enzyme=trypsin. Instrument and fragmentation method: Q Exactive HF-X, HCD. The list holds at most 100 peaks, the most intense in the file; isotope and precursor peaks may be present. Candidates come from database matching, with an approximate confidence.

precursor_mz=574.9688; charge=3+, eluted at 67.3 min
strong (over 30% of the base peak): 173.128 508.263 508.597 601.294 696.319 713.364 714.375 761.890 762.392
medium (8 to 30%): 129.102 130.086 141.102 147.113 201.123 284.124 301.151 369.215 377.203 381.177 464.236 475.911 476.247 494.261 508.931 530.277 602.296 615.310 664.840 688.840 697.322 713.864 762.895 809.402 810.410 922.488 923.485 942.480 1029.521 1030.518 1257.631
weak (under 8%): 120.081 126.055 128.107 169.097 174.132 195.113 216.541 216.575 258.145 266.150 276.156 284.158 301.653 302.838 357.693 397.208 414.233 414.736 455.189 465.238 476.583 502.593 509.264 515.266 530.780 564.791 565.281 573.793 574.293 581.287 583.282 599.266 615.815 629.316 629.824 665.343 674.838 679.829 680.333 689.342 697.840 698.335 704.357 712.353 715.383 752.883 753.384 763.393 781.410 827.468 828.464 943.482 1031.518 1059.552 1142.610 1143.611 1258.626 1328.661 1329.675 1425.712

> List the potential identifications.
SLPPADISDIIHSTEK
Certainty: 99%

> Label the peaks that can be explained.
y1	147.113
y2	276.156
y3	377.203
y4	464.236
y5	601.294
y5++	301.151
y6++	357.693
y7	827.468
y7++	414.233
y8	942.480
y9	1029.521
y9++	515.266
y10	1142.610
y11	1257.631
y11++	629.316
y12	1328.661
y12++	664.840
y13	1425.712
y13++	713.364
y13+++	475.911
y14++	761.890
y14+++	508.263
b2	201.123
b6	581.287
b8	781.410
y1-H2O	129.102
y1-NH3	130.086
y2-H2O	258.145
y5-H2O	583.282
y13-H2O++	704.357
y14-H2O++	752.883
a2	173.128
int(PA-CO)	141.102
int(PA)	169.097
int(PP)	195.113
int(PPA)	266.150
int(PAD)	284.124
int(PPAD)	381.177
int(PADI)	397.208
int(HSTE)	455.189
int(PPADI)	494.261
int(PADISD)	599.266
a2 isotope	174.132
y5++ isotope	301.653
y7++ isotope	414.736
y4 isotope	465.238
y13+++ isotope	476.247
y13+++ 2nd isotope	476.583
y14+++ isotope	508.597
y14+++ 2nd isotope	508.931
y14+++ 3rd isotope	509.264
y5 isotope	602.296
y11++ isotope	629.824
y12++ isotope	665.343
y13++ isotope	713.864
y14-H2O++ isotope	753.384
y14++ isotope	762.392
y14++ 2nd isotope	762.895
y14++ 3rd isotope	763.393
y7 isotope	828.464
y8 isotope	943.482
y9 isotope	1030.518
y9 2nd isotope	1031.518
y10 isotope	1143.611
y11 isotope	1258.626
y12 isotope	1329.675